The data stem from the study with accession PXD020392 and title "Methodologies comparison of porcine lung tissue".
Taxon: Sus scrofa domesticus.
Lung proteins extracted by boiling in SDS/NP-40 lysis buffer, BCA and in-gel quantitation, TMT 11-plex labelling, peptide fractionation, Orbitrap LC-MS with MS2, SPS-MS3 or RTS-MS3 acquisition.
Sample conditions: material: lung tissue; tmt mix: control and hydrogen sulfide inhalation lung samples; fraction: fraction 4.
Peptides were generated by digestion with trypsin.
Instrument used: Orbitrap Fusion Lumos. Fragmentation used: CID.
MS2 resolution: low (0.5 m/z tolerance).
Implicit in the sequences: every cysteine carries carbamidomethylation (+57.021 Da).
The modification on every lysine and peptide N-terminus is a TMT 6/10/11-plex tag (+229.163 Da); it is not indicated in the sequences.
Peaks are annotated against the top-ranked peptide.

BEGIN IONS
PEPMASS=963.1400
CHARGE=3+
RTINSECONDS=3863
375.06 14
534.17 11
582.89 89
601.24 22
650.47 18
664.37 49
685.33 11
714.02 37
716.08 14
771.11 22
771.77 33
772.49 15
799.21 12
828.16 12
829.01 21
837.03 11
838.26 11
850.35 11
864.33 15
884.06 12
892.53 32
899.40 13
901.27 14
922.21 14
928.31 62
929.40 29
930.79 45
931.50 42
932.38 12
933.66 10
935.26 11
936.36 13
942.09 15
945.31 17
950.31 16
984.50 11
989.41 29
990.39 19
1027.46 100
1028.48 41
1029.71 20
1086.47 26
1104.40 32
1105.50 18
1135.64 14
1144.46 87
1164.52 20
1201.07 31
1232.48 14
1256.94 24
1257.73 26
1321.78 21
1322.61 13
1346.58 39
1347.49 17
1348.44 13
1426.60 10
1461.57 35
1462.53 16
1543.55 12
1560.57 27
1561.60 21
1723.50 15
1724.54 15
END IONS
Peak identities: 375.06 [y3 +EAR] | 601.24 [y5 +LI] | 989.41 [y8 +CID] | 1104.40 [y9 +D] | 1232.48 [y10 +Q] | 1346.58 [y11 +N] | 1461.57 [y12 +D] | 1560.57 [y13 +V] | 930.79 [y15++ +HY] | 685.33 [b5] | 799.21 [b6 +N] | 928.31 [b7 +E] | 1027.46 [b8 +V] | 1164.52 [b9 +H] | 582.89 [b9++] | 664.37 [b10++ +Y] | 1426.60 [b11 +V] | 714.02 [b11++] | 771.77 [b12++ +D] | 828.16 [b13++ +N] | 892.53 [b14++ +Q] | 950.31 [b15++ +D] | 1144.46 [b18++ +CID] | 1256.94 [b20++ +LI] | 1321.78 [b21++ +E] | 1543.55 [y13-NH3] | 1086.47 [b17++ or y9-H2O] | 929.40 [b7 iso1] | 990.39 [y8 iso1] | 1028.48 [b8 iso1] | 1105.50 [y9 iso1] | 1347.49 [y11 iso1] | 1462.53 [y12 iso1] | 1561.60 [y13 iso1]
Proposed peptide: EGLGVNEVHYVDNQDCIDLIEAR (0.99)
Mods: only the fixed ones; Formula: C120[13C]4H196N33[15N]O43S; Theoretical neutral mass: 2886.4021 Da; Precursor error: -1.4 ppm; Matched intensity: 69%; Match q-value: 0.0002; Protein: Unconventional myosin-VI (MYO6, Q29122); Location: 500-522; Precursor neutral mass: 2886.398 Da; Stretches of unproven order: E1-V5, C16-D18, A22-R23